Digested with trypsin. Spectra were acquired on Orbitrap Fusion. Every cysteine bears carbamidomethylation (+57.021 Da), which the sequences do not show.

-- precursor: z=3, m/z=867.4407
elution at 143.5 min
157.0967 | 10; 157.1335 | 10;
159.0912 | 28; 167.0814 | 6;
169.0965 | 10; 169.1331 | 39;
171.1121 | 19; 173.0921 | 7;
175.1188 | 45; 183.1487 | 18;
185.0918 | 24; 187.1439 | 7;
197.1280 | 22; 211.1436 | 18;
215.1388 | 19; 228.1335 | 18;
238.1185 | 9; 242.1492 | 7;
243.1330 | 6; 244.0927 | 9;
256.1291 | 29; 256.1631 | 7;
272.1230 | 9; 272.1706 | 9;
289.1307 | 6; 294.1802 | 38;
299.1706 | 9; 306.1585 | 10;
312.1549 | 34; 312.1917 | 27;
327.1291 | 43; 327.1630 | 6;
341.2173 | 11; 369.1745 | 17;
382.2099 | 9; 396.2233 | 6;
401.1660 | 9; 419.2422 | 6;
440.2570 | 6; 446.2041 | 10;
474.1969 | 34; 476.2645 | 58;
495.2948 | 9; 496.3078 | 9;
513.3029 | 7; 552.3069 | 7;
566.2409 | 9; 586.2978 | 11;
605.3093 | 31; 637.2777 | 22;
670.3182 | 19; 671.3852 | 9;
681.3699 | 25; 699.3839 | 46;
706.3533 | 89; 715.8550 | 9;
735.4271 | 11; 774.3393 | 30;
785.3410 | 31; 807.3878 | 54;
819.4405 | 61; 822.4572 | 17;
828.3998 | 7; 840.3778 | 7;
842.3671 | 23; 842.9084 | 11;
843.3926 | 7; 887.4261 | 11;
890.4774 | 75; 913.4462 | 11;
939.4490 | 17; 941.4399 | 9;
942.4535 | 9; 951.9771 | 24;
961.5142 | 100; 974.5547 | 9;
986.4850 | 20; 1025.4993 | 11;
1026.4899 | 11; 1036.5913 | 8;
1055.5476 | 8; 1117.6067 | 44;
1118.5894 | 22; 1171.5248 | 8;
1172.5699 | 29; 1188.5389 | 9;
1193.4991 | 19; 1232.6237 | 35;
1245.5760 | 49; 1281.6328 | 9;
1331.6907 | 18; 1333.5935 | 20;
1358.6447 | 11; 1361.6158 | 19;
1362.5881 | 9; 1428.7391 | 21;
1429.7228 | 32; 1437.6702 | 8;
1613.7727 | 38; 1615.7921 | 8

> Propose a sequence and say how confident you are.
- WTAGVALPGGDFPVDGVAALTEGLMR	confident

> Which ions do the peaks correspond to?
y1+ at 175.1188, y2+ at 306.1585, y3+ at 419.2422, y4+ at 476.2645, y5+ at 605.3093, y6+ at 706.3533, y7+ at 819.4405, y8+ at 890.4774, y9+ at 961.5142, y11+ at 1117.6067, y12+ at 1232.6237, y13+ at 1331.6907, y14+ at 1428.7391, b6+ at 586.2978, b7+ at 699.3839, b11+ at 1025.4993, b12+ at 1172.5699, y2-NH3+ at 289.1307, b7-H2O+ at 681.3699, a7+ at 671.3852, AGV internal at 228.1335, VAA internal at 242.1492, AAL internal at 256.1631, VDG internal at 272.1230, AGVA internal at 299.1706, PVD internal at 312.1549, PGGD internal at 327.1291, GVAL internal at 341.2173, PVDG internal at 369.1745, PGGDF internal at 474.1969, imm W at 159.0912